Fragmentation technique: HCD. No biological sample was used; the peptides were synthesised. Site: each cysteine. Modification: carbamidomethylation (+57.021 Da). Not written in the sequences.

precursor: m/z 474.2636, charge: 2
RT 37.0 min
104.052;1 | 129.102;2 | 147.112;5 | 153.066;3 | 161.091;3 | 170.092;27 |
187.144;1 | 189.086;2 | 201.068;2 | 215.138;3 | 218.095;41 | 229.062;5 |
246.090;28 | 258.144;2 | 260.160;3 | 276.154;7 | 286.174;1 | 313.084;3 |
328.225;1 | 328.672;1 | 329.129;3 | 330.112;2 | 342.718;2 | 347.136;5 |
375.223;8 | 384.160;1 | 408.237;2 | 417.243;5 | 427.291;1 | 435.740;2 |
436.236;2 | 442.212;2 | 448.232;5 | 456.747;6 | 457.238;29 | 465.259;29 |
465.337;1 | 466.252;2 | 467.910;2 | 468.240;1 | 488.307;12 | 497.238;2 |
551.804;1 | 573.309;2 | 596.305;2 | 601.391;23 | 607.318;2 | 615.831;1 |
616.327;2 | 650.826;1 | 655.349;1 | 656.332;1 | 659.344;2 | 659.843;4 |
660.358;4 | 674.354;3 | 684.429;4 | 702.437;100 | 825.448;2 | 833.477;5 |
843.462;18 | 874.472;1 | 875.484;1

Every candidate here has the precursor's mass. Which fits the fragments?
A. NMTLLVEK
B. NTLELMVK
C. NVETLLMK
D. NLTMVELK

Option: A; peptide: NMTLLVEK. The b and y ions that match come to 11 for A, 3 for B, 3 for C and 4 for D.

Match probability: 99%
Annotated peaks:
* 147.112 = y1
* 276.154 = y2
* 375.223 = y3
* 488.307 = y4
* 601.391 = y5
* 702.437 = y6
* 833.477 = y7
* 417.243 = y7^2
* 246.090 = b2
* 347.136 = b3
* 573.309 = b5
* 129.102 = y1-H2O
* 258.144 = y2-H2O
* 684.429 = y6-H2O
* 342.718 = y6-H2O^2
* 408.237 = y7-H2O^2
* 229.062 = b2-NH3
* 329.129 = b3-H2O
* 330.112 = b3-NH3
* 442.212 = b4-H2O
* 655.349 = b6-NH3
* 218.095 = a2
* 465.259 = prec-H2O^2
* 187.144 = int(TL-CO)
* 215.138 = int(TL)
* 427.291 = int(TLLV)
* 104.052 = imm(M)